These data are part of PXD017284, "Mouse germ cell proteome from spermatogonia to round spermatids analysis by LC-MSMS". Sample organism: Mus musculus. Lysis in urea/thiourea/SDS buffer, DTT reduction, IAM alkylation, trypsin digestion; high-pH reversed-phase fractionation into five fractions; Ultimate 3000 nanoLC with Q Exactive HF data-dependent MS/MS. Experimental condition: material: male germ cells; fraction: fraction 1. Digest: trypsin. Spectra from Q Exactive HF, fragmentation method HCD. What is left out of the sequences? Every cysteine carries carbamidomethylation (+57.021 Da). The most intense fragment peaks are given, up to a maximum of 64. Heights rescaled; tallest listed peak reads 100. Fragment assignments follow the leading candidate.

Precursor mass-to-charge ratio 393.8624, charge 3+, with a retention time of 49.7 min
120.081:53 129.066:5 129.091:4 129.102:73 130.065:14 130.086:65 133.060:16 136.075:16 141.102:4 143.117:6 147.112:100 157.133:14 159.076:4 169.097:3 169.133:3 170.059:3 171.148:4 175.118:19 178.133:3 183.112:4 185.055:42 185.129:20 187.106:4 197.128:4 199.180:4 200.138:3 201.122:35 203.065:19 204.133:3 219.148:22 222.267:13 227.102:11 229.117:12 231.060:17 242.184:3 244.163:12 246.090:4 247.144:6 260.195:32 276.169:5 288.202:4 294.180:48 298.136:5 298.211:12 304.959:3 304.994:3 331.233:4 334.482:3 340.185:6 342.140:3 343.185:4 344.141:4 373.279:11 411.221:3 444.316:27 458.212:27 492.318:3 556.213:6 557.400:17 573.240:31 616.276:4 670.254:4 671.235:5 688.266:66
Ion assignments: 147.11 y1 +K, 294.18 y2 +F, 197.13 y3²⁺ +V, 492.32 y4 +V, 343.19 b2 +RW, 458.21 b3 +D, 573.24 b4 +D, 688.27 b5 +D, 129.10 y1-H2O, 130.09 y1-NH3, 276.17 y2-H2O, 556.21 b4-NH3, 670.25 b5-H2O, 671.24 b5-NH3, 219.15 int VF-CO, 247.14 int VF, 120.08 immonium F
Putative peptide: RWDDDVVFK - confident, 99%
Monoisotopic mass: 1178.5720 Da
Mass error: -5.6 ppm
Share of listed intensity explained: 53%
Cleavages seen: 7 of 8
Protein: Spliceosome-associated protein CWC15 homolog (Cwc15, Q9JHS9)
Species: Mus musculus
Residues the ladder does not order: R1-W2
Likely also present: DDLALLK (2+, m/z 394.23): 231.06 b2, 260.20 y2, 344.14 b3, 373.28 y3, 444.32 y4, 557.40 y5